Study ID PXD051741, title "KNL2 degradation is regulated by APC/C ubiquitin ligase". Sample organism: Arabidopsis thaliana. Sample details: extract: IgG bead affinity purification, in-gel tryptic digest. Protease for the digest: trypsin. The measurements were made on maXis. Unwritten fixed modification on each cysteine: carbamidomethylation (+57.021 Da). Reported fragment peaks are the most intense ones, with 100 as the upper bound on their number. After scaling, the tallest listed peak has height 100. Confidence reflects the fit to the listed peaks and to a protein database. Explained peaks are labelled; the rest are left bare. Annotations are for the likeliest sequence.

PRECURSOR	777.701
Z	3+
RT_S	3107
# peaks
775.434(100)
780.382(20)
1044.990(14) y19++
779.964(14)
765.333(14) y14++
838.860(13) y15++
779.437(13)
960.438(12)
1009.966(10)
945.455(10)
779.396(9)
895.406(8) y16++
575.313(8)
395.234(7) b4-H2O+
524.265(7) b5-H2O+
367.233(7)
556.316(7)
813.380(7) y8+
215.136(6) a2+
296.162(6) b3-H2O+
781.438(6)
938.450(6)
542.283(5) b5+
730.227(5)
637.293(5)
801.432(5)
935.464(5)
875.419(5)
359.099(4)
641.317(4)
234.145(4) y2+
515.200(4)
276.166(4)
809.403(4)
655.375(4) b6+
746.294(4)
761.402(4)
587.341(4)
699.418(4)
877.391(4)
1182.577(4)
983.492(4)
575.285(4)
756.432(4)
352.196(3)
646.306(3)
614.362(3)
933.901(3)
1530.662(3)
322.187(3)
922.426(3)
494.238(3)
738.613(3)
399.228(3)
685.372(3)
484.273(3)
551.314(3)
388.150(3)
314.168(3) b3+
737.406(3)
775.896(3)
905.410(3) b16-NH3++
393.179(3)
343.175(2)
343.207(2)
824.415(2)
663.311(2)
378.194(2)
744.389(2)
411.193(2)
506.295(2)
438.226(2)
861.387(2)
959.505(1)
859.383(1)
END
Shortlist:
1. EIAVELFGEEQSWGNHAAESK (probable, 90%)
PTMs: none | Molecular formula: C102H151N27O36 | Explained intensity: 21% | Observed mass: 2330.081 Da | Order not shown by the fragments: E1-I2, V4-E5, G8-W13, G14-E19, S20-K21